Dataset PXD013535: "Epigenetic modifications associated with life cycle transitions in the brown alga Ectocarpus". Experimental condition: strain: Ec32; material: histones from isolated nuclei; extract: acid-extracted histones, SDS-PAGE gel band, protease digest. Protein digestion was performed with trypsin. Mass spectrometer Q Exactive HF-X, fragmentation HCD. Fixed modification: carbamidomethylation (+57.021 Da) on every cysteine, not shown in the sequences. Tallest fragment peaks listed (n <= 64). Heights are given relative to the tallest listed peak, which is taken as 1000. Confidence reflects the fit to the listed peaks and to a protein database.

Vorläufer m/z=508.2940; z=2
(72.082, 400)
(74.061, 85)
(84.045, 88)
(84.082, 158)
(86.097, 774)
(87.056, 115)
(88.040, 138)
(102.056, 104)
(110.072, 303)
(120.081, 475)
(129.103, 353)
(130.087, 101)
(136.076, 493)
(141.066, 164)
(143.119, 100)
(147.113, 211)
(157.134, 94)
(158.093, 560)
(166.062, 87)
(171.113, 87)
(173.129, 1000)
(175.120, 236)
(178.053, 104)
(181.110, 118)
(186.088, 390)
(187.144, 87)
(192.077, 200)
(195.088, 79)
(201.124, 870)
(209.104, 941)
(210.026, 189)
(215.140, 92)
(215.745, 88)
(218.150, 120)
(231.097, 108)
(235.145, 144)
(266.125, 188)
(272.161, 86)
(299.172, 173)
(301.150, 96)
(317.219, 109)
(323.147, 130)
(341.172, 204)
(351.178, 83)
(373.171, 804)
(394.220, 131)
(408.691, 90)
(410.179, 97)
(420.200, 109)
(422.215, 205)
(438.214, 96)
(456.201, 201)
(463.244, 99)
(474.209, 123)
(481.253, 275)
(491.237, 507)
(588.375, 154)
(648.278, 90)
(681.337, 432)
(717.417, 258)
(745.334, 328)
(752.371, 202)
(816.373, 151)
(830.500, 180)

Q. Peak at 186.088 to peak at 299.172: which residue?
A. Peak-to-peak difference 113.084; matches leucine or isoleucine (L/I), residue mass 113.084.

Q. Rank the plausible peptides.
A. NALEATVVAK
Estimated probability: 99%
Competing matches: n/a

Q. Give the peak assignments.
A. 72.082 is immonium V | 74.061 is immonium T | 84.045 is immonium E-H2O | 84.082 is immonium K-NH3 | 86.097 is immonium L/I | 87.056 is a1 | 102.056 is immonium E | 129.103 is y1-H2O | 130.087 is y1-NH3 | 147.113 is y1 | 158.093 is a2 | 186.088 is b2 | 201.124 is y2-NH3 | 218.150 is y2 | 272.161 is int. ATV | 299.172 is b3 | 317.219 is y3 | 588.375 is y6 | 717.417 is y7 | 830.500 is y8

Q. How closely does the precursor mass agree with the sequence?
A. Using the theoretical m/z of 508.2928, one obtains an error of +2.4 ppm.

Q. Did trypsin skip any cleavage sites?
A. No missed cleavages.